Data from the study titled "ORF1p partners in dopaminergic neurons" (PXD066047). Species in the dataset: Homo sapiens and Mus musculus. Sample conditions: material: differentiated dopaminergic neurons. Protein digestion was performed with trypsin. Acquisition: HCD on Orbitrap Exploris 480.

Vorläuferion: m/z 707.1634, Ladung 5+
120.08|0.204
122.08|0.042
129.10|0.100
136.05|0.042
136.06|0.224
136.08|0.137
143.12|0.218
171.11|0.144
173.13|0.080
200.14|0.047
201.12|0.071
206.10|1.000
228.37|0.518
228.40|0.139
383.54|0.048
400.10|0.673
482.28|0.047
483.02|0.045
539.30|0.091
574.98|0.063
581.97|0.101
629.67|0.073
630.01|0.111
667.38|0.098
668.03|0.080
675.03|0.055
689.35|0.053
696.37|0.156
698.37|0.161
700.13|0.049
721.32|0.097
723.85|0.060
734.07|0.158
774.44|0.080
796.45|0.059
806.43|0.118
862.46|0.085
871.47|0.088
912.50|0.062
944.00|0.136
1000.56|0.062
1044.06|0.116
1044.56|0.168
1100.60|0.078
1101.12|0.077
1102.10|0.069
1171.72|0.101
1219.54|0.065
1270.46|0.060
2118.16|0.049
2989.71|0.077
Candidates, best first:
1) AVTGYNDPETGNIISLFQAM[+15.9949]NKELIEKGHGIR: 0.90
PTMs: oxidation on M20
Formula: C154H247N43O50S
Precursor mass error: -0.6 ppm
Explained intensity: 34%
Cleavages seen: 12 of 31
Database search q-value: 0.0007
Labelled peaks: y4 at 482.28; y5 at 539.30; y7 at 796.45; y14 2+ at 806.43; y16 2+ at 944.00; y16 3+ at 629.67; y17 2+ at 1000.56; y18 2+ at 1044.06; y18 3+ at 696.37; y19 2+ at 1100.60; y19 3+ at 734.07; y23 3+ at 862.46; b2 at 171.11; b7 at 721.32; b12 at 1219.54; y14-CH4SO 2+ at 774.44; a2 at 143.12; imm(F) at 120.08; imm(Y) at 136.08; y18 2+ isotope at 1044.56